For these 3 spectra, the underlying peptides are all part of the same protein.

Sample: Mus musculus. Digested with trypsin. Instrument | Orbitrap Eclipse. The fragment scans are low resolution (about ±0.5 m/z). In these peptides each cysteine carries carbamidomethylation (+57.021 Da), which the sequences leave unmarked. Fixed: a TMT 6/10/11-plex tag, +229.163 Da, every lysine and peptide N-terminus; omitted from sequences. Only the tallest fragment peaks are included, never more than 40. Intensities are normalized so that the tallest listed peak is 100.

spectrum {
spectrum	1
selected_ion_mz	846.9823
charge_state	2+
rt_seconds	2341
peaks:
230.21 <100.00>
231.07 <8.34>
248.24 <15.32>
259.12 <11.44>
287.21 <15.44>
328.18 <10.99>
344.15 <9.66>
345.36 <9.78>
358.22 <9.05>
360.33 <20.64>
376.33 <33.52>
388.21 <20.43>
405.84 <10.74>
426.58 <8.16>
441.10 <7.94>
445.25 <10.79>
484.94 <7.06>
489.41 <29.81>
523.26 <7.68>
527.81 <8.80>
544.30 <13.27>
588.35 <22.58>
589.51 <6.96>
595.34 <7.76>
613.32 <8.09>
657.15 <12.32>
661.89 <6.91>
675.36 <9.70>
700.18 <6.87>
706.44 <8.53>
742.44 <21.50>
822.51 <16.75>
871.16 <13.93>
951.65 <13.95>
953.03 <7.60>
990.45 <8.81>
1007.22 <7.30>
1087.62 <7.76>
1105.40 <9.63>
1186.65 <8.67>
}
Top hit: GTPAGEEFSVLK 99%
Matched peaks:
y1+	376.33
y2+	489.41
y3+	588.35
y4+	675.36
y5+	822.51
y6+	951.65
b1+	287.21
b2+	388.21
b5+	613.32
b6+	742.44
b9+	1105.40
y1-H2O+	358.22
b5-H2O+	595.34
b9-H2O+	1087.62
b10-H2O+	1186.65
a1+	259.12
a2+	360.33
a8+	990.45
y3+ M+1	589.51

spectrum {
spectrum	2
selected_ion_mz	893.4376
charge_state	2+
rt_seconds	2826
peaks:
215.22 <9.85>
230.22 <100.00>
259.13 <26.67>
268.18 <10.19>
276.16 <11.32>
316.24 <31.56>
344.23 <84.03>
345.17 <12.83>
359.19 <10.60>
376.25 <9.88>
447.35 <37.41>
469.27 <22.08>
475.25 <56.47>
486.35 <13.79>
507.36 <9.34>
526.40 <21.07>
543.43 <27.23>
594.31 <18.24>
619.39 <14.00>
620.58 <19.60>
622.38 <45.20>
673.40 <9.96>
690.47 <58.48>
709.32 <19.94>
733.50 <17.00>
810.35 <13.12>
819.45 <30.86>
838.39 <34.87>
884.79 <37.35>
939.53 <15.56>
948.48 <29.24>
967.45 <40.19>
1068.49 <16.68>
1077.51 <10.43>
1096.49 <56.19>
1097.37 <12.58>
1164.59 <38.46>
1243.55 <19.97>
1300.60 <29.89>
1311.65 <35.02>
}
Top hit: NMFSEEEFGPLTR 99%
Matched peaks:
y2+	276.16
y4+	486.35
y5+	543.43
y6+	690.47
y7+	819.45
y8+	948.48
y9+	1077.51
y10+	1164.59
y11+	1311.65
b1+	344.23
b2+	475.25
b3+	622.38
b4+	709.32
b5+	838.39
b6+	967.45
b7+	1096.49
b8+	1243.55
b9+	1300.60
y2-NH3+	259.13
y4-NH3+	469.27
y5-NH3+	526.40
y6-NH3+	673.40
a1+	316.24
a2+	447.35
a3+	594.31
a5+	810.35
a7+	1068.49
p-H2O++	884.79
b7+ M+1	1097.37

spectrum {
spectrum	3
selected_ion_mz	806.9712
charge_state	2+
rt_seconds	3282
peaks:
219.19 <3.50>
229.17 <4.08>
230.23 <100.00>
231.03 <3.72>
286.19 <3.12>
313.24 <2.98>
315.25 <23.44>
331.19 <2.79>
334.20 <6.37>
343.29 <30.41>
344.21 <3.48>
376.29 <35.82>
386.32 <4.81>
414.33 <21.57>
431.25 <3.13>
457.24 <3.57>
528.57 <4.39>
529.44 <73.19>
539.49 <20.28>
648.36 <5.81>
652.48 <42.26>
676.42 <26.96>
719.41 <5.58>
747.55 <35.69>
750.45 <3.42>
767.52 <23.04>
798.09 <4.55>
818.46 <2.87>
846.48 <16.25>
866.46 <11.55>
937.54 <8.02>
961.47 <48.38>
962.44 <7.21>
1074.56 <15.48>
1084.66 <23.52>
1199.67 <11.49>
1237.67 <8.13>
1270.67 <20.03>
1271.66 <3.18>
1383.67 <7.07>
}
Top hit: IADFAVDLYK 99%
Matched peaks:
y1+	376.29
y2+	539.49
y3+	652.48
y4+	767.52
y5+	866.46
y6+	937.54
y7+	1084.66
y8+	1199.67
y9+	1270.67
b1+	343.29
b2+	414.33
b3+	529.44
b4+	676.42
b5+	747.55
b6+	846.48
b7+	961.47
b8+	1074.56
b9+	1237.67
y4-NH3+	750.45
a1+	315.25
a2+	386.32
a4+	648.36
a5+	719.41
a6+	818.46
p-H2O++	798.09
b7+ M+1	962.44
y9+ M+1	1271.66

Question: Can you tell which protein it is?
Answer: Serpin I2 (Serpini2, Q9JK88).

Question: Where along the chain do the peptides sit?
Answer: IADFAVDLYK (26-35), GTPAGEEFSVLK (79-90), NMFSEEEFGPLTR (164-176).

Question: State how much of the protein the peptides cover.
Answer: 9% coverage, from 35 of 405 residues.